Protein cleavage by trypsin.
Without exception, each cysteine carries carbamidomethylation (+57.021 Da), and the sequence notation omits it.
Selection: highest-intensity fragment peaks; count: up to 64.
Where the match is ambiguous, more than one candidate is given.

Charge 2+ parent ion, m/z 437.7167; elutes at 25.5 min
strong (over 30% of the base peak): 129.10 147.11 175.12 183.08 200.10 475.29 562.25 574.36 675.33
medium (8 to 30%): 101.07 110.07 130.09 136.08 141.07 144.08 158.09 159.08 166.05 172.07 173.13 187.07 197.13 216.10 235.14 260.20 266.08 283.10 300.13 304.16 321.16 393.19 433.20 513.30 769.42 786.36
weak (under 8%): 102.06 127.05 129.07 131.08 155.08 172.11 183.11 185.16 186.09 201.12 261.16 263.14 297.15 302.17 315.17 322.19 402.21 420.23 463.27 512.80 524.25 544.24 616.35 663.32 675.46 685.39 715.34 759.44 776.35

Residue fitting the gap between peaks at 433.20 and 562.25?
The spacing of 129.05 matches glutamate (E), whose residue mass is 129.04.

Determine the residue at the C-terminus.
R, arginine.

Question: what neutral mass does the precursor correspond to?
873.419 Da, found by subtracting 1.00728 from the m/z and multiplying the difference by 2.

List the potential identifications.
{"AQLEEER": "confident"}

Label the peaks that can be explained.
{"101.07": "Q immonium", "102.06": "E immonium", "158.09": "y1-NH3", "172.11": "a2", "175.12": "y1", "183.08": "b2-NH3", "200.10": "b2", "304.16": "y2", "393.19": "y6-H2O^2", "433.20": "y3", "544.24": "y4-H2O", "562.25": "y4", "675.33": "y5", "786.36": "y6-NH3"}

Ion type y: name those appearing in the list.
y1, y2, y3, y4 and y5.

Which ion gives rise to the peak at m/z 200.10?
The peak at m/z 200.10 is assigned to b2, which represents the first 2 residues (AQ), charge 1+.